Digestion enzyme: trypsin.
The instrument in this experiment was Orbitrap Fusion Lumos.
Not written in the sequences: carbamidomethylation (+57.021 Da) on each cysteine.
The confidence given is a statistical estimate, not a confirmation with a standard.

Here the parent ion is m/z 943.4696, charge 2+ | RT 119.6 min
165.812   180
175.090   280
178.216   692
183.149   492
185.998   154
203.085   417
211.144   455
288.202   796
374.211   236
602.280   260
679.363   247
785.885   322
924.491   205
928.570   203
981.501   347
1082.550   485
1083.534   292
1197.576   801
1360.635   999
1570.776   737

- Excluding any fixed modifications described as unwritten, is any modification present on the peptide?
  No reportable modification.

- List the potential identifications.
  1) AMLPLYDTGSGTIYDLR (99%)

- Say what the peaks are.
  a2 175.09; internal LP-CO 183.15; b2 203.09; internal LP 211.14; y2 288.20; y14++ 785.89; y9 981.50; y10 1082.55; y11 1197.58; y12 1360.64; y14 1570.78

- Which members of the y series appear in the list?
  y2, y9, y10, y11, y12 and y14.

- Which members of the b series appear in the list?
  b2.

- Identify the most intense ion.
  Assignment for m/z 1360.635: y12, i.e. the last 12 residues (YDTGSGTIYDLR), charge 1+.